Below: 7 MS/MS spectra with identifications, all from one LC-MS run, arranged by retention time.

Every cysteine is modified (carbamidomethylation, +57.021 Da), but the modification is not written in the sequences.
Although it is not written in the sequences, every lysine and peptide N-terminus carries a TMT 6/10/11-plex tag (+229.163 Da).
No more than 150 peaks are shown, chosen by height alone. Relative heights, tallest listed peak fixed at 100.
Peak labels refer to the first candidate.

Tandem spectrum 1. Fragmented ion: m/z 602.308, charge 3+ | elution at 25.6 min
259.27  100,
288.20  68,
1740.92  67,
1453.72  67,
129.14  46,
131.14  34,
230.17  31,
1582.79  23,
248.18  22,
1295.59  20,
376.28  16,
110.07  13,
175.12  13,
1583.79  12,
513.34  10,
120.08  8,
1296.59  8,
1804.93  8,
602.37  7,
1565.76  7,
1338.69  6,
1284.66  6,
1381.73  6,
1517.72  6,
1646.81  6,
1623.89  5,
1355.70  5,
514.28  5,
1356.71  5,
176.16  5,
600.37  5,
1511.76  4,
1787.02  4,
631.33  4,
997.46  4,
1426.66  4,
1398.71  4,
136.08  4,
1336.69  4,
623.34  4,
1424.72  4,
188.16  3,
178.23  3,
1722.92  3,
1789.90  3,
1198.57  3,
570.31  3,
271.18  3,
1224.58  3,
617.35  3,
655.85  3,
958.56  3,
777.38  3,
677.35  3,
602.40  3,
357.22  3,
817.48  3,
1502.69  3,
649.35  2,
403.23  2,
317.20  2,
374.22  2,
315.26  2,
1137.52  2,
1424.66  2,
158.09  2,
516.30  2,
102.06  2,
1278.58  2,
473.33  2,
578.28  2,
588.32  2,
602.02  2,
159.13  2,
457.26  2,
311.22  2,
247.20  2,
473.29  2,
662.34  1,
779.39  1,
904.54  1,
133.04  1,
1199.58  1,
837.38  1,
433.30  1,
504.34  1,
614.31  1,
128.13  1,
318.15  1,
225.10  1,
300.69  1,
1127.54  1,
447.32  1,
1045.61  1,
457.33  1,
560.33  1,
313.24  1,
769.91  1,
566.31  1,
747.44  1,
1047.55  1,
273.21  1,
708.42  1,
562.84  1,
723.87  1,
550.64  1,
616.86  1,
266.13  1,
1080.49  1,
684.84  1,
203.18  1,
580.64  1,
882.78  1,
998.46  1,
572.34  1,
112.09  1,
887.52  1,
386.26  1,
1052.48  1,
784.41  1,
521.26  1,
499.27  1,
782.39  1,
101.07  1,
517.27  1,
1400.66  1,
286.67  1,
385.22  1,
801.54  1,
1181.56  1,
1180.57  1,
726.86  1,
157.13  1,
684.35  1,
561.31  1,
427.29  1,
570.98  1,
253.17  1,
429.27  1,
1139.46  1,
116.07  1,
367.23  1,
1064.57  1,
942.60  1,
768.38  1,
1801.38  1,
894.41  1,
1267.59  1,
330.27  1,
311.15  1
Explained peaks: 175.12 (y1 +R); 288.20 (y2 +L); 403.23 (y3 +D); 904.54 (y6 +GSK); 1064.57 (y7 +C); 1284.66 (y9 +GY); 317.20 (b1 +S); 374.22 (b2 +G); 521.26 (b3 +M(+15.99)); 578.28 (b4 +G); 1517.72 (b10); 158.09 (y1-NH3); 271.18 (y2-NH3); 385.22 (y3-H2O); 887.52 (y6-NH3); 1047.55 (y7-NH3); 1424.72 (y11-CH4SO); 457.26 (b3-CH4SO); 514.28 (b4-CH4SO); 677.35 (b5-CH4SO); 837.38 (b6-CH4SO); 1338.69 (b9-CH4SO); 1453.72 (b10-CH4SO); 112.09 (imm R-NH3); 133.04 (imm C(cam)); 136.08 (imm Y); 230.17 (tag ion); 128.13 (reporter); 129.14 (reporter); 131.14 (reporter)
First choice: SGM(+15.99)GYCGSKDLR - 99%
Chemical formula: C69[13C]8H127N19[15N]2O24S2 | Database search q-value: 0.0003

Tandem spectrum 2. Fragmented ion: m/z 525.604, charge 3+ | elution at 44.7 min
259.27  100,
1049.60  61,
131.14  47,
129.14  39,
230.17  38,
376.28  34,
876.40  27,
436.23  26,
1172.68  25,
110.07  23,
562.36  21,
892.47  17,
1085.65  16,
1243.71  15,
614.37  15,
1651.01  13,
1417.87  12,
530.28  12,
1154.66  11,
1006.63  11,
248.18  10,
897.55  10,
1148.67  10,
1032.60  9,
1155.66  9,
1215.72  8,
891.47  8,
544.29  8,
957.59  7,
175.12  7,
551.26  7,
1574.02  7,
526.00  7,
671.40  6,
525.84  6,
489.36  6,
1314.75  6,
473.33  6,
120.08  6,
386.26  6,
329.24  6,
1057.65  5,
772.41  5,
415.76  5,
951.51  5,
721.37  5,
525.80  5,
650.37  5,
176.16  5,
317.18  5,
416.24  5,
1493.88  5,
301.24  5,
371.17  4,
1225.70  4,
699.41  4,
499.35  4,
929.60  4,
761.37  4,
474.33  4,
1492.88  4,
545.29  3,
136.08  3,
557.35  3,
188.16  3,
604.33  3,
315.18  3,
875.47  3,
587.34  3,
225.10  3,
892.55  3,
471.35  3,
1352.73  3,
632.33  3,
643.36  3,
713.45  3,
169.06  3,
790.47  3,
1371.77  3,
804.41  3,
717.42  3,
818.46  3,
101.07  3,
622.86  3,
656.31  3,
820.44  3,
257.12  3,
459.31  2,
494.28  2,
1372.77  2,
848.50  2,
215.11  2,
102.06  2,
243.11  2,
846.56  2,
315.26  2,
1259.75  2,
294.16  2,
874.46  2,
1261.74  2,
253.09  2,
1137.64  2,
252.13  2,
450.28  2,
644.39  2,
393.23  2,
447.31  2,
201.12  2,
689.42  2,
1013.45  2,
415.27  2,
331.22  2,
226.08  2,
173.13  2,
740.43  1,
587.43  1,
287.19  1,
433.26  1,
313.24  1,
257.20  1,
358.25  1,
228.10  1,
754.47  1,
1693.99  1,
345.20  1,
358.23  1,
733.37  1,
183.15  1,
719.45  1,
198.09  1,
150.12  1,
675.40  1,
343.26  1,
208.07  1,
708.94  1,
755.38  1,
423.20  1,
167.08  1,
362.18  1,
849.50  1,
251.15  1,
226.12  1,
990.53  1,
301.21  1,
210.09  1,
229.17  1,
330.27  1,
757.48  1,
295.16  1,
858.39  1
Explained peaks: 376.28 (y1 +K); 562.36 (y2 +W); 699.41 (y3 +H); 632.33 (b3 +WES); 761.37 (b4 +E); 876.40 (b5 +D); 1013.45 (b6 +H); 858.39 (b5-H2O); 604.33 (a3); 733.37 (a4); 102.06 (imm E); 110.07 (imm H); 230.17 (tag ion); 129.14 (reporter); 131.14 (reporter)
First choice: WESEDHWK - 90%
Chemical formula: C67[13C]8H105N15[15N]2O20 | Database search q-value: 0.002

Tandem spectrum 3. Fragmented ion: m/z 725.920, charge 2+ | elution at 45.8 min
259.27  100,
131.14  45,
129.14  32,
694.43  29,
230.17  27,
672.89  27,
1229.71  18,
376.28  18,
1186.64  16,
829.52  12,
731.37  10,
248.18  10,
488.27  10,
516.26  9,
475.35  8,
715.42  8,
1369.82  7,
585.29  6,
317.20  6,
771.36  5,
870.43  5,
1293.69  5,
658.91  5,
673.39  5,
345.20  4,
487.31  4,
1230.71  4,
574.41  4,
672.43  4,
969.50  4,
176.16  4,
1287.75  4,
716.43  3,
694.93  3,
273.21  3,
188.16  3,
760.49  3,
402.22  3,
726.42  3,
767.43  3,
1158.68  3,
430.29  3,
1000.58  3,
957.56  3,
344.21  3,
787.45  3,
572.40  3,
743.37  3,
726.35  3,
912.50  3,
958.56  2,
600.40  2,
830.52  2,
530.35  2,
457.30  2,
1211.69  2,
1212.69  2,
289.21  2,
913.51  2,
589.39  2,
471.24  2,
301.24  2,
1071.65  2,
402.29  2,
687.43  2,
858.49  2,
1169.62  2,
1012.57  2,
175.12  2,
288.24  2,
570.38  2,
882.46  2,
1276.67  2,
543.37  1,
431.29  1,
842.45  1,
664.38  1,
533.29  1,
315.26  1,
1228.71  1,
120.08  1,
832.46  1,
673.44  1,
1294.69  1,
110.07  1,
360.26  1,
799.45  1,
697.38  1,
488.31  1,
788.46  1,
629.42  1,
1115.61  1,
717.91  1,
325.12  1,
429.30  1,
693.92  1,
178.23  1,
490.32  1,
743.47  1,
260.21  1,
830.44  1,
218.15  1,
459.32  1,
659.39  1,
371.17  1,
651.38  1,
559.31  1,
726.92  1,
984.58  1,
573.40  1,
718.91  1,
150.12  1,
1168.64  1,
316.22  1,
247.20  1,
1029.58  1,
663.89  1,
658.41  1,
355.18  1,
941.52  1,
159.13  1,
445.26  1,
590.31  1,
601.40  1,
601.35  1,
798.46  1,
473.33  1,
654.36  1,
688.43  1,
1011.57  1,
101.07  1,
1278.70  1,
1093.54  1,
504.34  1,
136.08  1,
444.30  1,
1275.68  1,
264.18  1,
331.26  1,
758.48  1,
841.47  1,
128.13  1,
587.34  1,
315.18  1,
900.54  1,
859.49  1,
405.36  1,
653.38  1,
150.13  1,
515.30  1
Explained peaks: 376.28 (y1 +K); 475.35 (y2 +V); 589.39 (y3 +N); 317.20 (b1 +S); 430.29 (b2 +L); 487.31 (b3 +G); 600.40 (b4 +I); 715.42 (b5 +D); 672.43 (y4-CH4SO); 787.45 (y5-CH4SO); 900.54 (y6-CH4SO); 957.56 (y7-CH4SO); 559.31 (y8-NH3^2); 798.46 (b6-CH4SO); 912.50 (b7-CH4SO); 1011.57 (b8-CH4SO); 289.21 (a1); 402.29 (a2); 572.40 (a4); 687.43 (a5); 693.92 (precursor-CH4SO^2); 230.17 (tag ion); 128.13 (reporter); 129.14 (reporter); 131.14 (reporter); 488.31 (b3 13C); 573.40 (a4 13C); 601.40 (b4 13C); 688.43 (a5 13C); 716.43 (b5 13C); 788.46 (y5-CH4SO 13C); 913.51 (b7-CH4SO 13C); 958.56 (y7-CH4SO 13C)
First choice: SLGIDM(+15.99)NVK - 90%
Chemical formula: C57[13C]8H113N13[15N]2O19S | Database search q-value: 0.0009

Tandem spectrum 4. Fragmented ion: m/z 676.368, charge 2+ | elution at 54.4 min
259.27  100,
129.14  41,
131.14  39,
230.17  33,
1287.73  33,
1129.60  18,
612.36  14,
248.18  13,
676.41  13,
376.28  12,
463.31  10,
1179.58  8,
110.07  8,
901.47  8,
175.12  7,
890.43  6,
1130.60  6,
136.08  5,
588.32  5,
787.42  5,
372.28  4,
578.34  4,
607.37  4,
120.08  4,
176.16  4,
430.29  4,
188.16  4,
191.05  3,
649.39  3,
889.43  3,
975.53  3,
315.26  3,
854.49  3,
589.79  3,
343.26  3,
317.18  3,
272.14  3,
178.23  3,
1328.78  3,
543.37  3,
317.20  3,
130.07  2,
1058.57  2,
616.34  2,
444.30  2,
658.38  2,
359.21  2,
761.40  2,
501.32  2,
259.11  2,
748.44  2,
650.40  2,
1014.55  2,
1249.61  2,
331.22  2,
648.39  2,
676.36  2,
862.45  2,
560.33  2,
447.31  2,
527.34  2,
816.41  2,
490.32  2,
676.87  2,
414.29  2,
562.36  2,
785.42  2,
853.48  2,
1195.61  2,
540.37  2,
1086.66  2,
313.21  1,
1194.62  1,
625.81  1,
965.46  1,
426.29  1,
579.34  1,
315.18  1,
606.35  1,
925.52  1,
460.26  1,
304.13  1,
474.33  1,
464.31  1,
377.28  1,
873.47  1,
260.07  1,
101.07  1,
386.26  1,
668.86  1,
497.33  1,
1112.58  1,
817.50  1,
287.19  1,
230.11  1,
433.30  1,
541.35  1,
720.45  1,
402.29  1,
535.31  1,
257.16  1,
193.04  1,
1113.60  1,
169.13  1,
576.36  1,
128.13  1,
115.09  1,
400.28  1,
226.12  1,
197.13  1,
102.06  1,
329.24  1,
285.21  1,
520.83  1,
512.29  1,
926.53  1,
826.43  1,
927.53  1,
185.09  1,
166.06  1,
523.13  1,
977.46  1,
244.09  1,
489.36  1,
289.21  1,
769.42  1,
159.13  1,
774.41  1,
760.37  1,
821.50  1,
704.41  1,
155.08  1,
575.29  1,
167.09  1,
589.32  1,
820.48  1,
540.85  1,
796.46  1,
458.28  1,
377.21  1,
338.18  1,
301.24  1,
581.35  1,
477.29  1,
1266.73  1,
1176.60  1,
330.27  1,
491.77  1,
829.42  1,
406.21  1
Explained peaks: 175.12 (y1 +R); 501.32 (y4 +NIV); 761.40 (y6 +ME); 862.45 (y7 +T); 975.53 (y8 +I); 377.21 (b1 +M(+15.99)); 965.46 (b6); 257.16 (y2-NH3); 426.29 (b2-CH4SO); 527.34 (b3-CH4SO); 658.38 (b4-CH4SO); 787.42 (b5-CH4SO); 901.47 (b6-CH4SO); 1014.55 (b7-CH4SO); 102.06 (imm E); 230.17 (tag ion); 128.13 (reporter); 129.14 (reporter); 131.14 (reporter)
First choice: M(+15.99)ITMENIVR - 90%
Chemical formula: C54[13C]4H103N14[15N]O17S2 | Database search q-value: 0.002

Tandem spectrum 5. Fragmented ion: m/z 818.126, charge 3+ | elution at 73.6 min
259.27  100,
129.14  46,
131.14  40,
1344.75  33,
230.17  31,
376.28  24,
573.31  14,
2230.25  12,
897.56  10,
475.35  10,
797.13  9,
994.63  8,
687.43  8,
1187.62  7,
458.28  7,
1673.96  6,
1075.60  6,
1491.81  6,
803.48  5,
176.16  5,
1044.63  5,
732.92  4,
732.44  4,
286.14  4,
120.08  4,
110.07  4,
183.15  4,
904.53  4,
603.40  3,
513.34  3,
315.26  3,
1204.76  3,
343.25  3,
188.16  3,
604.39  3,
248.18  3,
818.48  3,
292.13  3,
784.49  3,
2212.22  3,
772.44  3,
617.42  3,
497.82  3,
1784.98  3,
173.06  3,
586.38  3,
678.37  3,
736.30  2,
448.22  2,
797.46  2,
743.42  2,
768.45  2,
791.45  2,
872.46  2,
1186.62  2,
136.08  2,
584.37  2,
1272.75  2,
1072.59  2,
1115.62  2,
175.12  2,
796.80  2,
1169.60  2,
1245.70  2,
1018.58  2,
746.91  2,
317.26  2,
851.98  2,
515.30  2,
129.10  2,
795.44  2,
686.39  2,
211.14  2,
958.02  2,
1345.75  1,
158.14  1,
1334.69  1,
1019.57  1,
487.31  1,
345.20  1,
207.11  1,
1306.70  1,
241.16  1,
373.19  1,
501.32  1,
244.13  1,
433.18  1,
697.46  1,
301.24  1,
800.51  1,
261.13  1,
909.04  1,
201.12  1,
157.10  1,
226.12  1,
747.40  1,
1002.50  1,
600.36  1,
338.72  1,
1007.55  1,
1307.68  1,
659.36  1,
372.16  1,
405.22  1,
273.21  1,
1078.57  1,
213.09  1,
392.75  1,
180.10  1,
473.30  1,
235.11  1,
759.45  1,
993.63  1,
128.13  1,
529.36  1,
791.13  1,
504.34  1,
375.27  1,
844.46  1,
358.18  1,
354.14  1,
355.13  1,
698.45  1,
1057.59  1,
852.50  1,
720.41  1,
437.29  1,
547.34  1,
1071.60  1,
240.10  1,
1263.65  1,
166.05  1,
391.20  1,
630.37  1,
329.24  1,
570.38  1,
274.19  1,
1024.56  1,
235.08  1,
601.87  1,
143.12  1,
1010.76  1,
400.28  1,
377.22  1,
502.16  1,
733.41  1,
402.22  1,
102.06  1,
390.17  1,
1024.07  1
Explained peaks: 376.28 (y1 +K); 475.35 (y2 +V); 604.39 (y3 +E); 343.25 (b1 +I); 458.28 (b2 +D); 573.31 (b3 +D); 686.39 (b4 +L); 743.42 (b5 +G); 872.46 (b6 +E); 1344.75 (b8 +KD); 1491.81 (b9 +F); 586.38 (y3-H2O); 687.43 (y4-CH4SO); 733.41 (y4-H2O); 800.51 (y5-CH4SO); 897.56 (y6-CH4SO); 1044.63 (y7-CH4SO); 1784.98 (b12-CH4SO); 315.26 (a1); 844.46 (a6); 796.80 (precursor-CH4SO^3); 286.14 (int DLG); 358.18 (int PIM(+15.99)); 372.16 (int IM(+15.99)E-H2O); 390.17 (int IM(+15.99)E); 659.36 (int GEKD); 102.06 (imm E); 120.08 (imm F); 230.17 (tag ion); 128.13 (reporter); 129.14 (reporter); 131.14 (reporter); 1345.75 (b8 13C)
First choice: IDDLGEKDFPIM(+15.99)EVK - 99%
Chemical formula: C102[13C]12H185N20[15N]3O33S | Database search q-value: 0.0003

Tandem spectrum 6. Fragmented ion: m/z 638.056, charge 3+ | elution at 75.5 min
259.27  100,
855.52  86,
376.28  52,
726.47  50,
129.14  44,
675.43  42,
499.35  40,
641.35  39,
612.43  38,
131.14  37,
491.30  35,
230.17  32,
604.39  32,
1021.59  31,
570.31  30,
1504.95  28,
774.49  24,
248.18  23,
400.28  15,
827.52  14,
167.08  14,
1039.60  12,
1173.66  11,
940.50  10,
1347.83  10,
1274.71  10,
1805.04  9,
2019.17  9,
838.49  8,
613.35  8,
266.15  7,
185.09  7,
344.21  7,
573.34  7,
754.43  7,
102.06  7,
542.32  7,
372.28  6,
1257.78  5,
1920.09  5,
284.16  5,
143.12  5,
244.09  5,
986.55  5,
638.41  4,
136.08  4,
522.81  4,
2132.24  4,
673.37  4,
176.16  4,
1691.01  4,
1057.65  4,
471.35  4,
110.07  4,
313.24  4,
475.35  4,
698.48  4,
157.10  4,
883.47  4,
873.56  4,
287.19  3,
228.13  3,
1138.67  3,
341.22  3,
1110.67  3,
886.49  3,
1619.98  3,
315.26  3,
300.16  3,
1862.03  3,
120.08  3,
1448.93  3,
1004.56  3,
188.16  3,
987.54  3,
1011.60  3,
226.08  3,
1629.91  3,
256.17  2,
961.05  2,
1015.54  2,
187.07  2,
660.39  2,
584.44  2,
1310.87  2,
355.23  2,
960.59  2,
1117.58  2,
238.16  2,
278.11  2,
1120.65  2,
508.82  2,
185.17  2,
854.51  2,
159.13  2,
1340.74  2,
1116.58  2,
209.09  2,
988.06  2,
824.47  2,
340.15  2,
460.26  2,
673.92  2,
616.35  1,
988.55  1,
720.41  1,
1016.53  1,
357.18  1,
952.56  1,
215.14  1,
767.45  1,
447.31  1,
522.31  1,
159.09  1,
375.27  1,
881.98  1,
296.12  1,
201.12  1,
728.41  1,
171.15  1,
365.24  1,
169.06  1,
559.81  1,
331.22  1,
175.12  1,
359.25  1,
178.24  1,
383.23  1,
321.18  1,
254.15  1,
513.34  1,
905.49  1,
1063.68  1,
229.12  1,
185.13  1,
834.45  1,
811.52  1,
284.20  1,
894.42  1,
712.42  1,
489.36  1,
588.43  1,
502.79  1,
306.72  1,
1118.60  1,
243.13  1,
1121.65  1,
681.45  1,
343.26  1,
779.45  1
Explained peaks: 376.28 (y1 +K); 491.30 (y2 +D); 604.39 (y3 +L); 675.43 (y4 +A); 774.49 (y5 +V); 873.56 (y6 +V); 960.59 (y7 +S); 1057.65 (y8 +P); 287.19 (b1 +G); 400.28 (b2 +I); 499.35 (b3 +V); 612.43 (b4 +L); 726.47 (b5 +N); 855.52 (b6 +E); 952.56 (b7 +P); 1039.60 (b8 +S); 1138.67 (b9 +V); 359.25 (y1-NH3); 838.49 (b6-NH3); 1021.59 (b8-H2O); 1120.65 (b9-H2O); 372.28 (a2); 471.35 (a3); 584.44 (a4); 698.48 (a5); 827.52 (a6); 1011.60 (a8); 1110.67 (a9); 157.10 (int PS-CO); 167.08 (int PS-H2O); 185.09 (int PS); 185.13 (int AL); 201.12 (int LD-CO); 226.08 (int NE-H2O); 228.13 (int LN); 229.12 (int LD); 244.09 (int NE); 266.15 (int PSV-H2O); 284.16 (int PSV); 284.20 (int VAL); 300.16 (int ALD); 357.18 (int LNE); 383.23 (int PSVV); 102.06 (imm E); 230.17 (tag ion); 129.14 (reporter); 131.14 (reporter)
First choice: GIVLNEPSVVALDK - 99%
Chemical formula: C81[13C]8H152N18[15N]2O25 | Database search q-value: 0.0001

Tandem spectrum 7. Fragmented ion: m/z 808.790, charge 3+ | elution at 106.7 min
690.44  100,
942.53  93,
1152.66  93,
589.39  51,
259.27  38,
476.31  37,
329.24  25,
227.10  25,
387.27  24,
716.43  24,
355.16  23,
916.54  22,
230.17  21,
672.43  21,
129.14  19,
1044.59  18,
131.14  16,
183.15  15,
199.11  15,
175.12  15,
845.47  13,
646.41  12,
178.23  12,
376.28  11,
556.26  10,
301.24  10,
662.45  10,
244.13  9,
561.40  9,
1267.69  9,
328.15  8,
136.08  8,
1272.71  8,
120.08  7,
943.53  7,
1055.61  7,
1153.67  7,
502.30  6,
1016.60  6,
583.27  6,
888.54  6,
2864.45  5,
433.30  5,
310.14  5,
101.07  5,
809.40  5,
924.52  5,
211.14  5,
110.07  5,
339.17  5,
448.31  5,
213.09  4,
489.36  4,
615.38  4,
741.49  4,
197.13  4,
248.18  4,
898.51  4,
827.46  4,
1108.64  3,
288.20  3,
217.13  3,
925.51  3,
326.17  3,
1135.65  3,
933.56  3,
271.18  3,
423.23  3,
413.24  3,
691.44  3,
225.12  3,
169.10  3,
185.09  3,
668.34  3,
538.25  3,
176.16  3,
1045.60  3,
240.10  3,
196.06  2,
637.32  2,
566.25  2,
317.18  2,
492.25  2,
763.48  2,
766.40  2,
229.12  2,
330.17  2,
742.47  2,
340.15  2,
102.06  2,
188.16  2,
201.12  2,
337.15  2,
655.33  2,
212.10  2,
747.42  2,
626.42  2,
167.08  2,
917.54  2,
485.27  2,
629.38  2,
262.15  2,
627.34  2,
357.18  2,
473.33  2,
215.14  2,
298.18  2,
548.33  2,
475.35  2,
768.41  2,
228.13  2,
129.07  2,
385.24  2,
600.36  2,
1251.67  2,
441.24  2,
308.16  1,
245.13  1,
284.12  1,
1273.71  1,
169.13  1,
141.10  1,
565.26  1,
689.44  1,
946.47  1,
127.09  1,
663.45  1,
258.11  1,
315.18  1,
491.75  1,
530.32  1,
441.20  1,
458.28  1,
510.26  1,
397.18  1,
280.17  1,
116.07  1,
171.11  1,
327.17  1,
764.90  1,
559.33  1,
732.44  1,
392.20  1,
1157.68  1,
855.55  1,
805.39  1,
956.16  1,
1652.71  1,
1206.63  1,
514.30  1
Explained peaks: 175.12 (y1 +R); 288.20 (y2 +I); 387.27 (y3 +V); 502.30 (y4 +D); 615.38 (y5 +I); 716.43 (y6 +T); 845.47 (y7 +E); 942.53 (y8 +P); 1055.61 (y9 +L); 1152.66 (y10 +P); 1267.69 (y11 +D); 329.24 (b1 +V); 476.31 (b2 +F); 589.39 (b3 +L); 690.44 (b4 +T); 916.54 (b6 +PE); 1044.59 (b7 +Q); 1157.68 (b8 +I); 1272.71 (b9 +D); 271.18 (y2-NH3); 485.27 (y4-NH3); 827.46 (y7-H2O); 924.52 (y8-H2O); 925.51 (y8-NH3); 1135.65 (y10-NH3); 672.43 (b4-H2O); 301.24 (a1); 448.31 (a2); 561.40 (a3); 662.45 (a4); 888.54 (a6); 1016.60 (a7); 171.11 (int TP-CO); 183.15 (int PL-CO); 185.09 (int DP-CO); 197.13 (int LT-H2O); 199.11 (int TP); 201.12 (int ID-CO); 211.14 (int PL); 213.09 (int DP); 215.14 (int LT); 227.10 (int PE); 229.12 (int ID); 240.10 (int EQ-H2O); 258.11 (int EQ); 310.14 (int TPE-H2O); 326.17 (int IDP); 328.15 (int TPE); 330.17 (int TID); 337.15 (int PEQ-H2O); 355.16 (int PEQ); 357.18 (int QID); 423.23 (int DPLP); 441.24 (int LTPE); 556.26 (int PETID); 583.27 (int PEQID); 655.33 (int PETIDV); 101.07 (imm Q); 102.06 (imm E); 120.08 (imm F); 230.17 (tag ion); 129.14 (reporter); 131.14 (reporter); 663.45 (a4 13C); 691.44 (b4 13C); 917.54 (b6 13C); 943.53 (y8 13C); 1045.60 (b7 13C); 1153.67 (y10 13C); 1273.71 (b9 13C)
First choice: VFLTPEQIDPLPETIDVIR - 99%
Chemical formula: C109[13C]4H183N24[15N]O33 | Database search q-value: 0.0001

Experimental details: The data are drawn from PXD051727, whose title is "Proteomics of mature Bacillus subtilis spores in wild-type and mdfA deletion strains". Sample from Bacillus subtilis PY79. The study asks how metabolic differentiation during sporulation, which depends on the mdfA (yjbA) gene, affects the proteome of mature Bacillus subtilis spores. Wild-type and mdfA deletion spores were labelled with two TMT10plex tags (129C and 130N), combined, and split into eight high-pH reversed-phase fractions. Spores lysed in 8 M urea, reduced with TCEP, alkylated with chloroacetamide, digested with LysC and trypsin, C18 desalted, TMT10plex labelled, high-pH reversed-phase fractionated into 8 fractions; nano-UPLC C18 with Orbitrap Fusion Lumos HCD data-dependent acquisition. Recorded for this sample: strain: PY79; material: mature spores; extract: high pH reversed-phase peptide fraction; fraction: 4. Proteolysis was carried out with trypsin.